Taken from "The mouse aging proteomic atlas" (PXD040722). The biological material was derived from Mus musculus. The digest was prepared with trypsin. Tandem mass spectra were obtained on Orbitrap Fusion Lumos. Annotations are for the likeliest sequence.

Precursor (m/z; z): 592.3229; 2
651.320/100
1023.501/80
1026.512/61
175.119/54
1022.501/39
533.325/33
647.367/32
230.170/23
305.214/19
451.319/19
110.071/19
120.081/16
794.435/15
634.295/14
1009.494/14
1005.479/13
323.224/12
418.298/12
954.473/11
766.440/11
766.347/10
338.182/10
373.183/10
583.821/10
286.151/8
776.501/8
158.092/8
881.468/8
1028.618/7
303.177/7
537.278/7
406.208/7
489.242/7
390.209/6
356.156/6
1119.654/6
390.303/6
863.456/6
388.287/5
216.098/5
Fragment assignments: y1 +R (175.119), y2 +Q (303.177), y3 +S (390.209), y4 +F (537.278), y5 +N (651.320), y6 +D (766.347), b1 +(tmtpro)-L (418.298), b2 +D (533.325), b3 +N (647.367), b4 +F (794.435), b5 +S (881.468), y1-NH3 (158.092), y2-NH3 (286.151), y3-NH3 (373.183), y5-NH3 (634.295), b5-H2O (863.456), a1 (390.303), a4 (766.440), internal SQ (216.098), imm F (120.081), tag ion (305.214)
Match: (tmtpro)-LDNFSQR
Confidence in the match: confident, 99%
Mods: a TMTpro tag on the N-terminus | Bond coverage: 6 of 6 | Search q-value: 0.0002 | Organism: Mus musculus | Residues whose order the peaks leave open: none